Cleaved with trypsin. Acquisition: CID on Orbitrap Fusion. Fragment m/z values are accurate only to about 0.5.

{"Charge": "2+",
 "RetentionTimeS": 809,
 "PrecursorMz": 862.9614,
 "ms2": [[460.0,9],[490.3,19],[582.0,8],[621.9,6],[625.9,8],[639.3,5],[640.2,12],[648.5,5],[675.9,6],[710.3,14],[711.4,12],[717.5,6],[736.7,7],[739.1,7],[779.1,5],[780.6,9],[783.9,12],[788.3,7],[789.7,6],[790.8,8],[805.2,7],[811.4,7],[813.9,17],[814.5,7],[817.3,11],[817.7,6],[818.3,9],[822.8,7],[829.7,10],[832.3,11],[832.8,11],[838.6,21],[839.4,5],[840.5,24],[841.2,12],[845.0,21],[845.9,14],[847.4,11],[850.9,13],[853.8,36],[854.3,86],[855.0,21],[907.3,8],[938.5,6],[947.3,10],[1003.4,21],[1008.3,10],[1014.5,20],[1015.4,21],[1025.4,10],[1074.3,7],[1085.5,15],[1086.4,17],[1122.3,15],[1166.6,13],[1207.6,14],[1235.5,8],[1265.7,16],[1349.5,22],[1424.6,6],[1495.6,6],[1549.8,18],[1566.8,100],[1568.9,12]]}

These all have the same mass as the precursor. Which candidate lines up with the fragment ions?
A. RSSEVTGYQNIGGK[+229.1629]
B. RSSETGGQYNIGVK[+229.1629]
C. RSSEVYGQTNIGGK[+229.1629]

C: RSSEVYGQTNIGGK[+229.1629]. Counting the matched b and y ions gives 11 for A, 5 for B and 14 for C.

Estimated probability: 0.99
Annotated peaks: 854.3 = p-H2O++, 1349.5 = b13+, 1003.4 = y8+, 490.3 = y3+, 1265.7 = y10+, 1122.3 = b10+, 1207.6 = a11+, 1166.6 = y9+, 1568.9 = y13+, 1008.3 = b9+, 460.0 = b4+, 1235.5 = b11+, 907.3 = b8+, 717.5 = y5+